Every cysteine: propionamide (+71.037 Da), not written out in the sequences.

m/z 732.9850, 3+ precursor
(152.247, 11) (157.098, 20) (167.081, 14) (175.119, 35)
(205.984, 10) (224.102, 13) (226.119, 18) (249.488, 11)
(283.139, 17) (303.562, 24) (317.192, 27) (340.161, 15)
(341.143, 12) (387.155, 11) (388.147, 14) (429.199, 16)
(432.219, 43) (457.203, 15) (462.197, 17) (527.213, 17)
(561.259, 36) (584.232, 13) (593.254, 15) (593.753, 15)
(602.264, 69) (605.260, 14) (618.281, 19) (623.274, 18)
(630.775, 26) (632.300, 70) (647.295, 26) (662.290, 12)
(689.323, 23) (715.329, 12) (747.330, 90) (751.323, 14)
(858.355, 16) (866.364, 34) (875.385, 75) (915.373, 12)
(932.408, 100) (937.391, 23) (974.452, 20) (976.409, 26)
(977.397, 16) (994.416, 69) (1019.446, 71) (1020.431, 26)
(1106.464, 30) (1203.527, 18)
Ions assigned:
y1+: 175.119
y3+: 317.192
y4+: 432.219
y5+: 561.259
y6+: 632.300
y7+: 747.330
y8+: 875.385
y9+: 932.408
y10+: 1019.446
y11+: 1106.464
y12+: 1203.527
y12++: 602.264
y13++: 630.775
b3+: 283.139
b4+: 340.161
b7+: 623.274
b9+: 751.323
b10+: 866.364
b11+: 937.391
b12+: 994.416
y8-NH3+: 858.355
y8-H2O++: 429.199
y9-NH3+: 915.373
y12-H2O++: 593.254
y12-NH3++: 593.753
b7-H2O+: 605.260
b8-H2O+: 662.290
b12-H2O+: 976.409
b12-NH3+: 977.397
internal PQ: 226.119
internal GPGE: 341.143
internal SGQD: 388.147
internal PSSGQ: 457.203
Assignment: GPQGPGEGADAGPSSGQDAEDAAR
Confidence: confident
Elemental formula: C86H133N29O39 | Explained intensity: 79% | Protein match: Epiplakin 1 (EPPK1, A0A3Q1LMV9) | Species: Bos taurus | Precursor neutral mass: 2195.933 Da

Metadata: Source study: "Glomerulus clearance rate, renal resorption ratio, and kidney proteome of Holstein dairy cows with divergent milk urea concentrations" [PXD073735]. Species of origin: Bos taurus. The sample: strain: German Holstein; material: kidney cortex and medulla; medium: total mixed ration, 15% crude protein. Digestion enzyme: trypsin. Measurements were performed with Q Exactive HF as the instrument.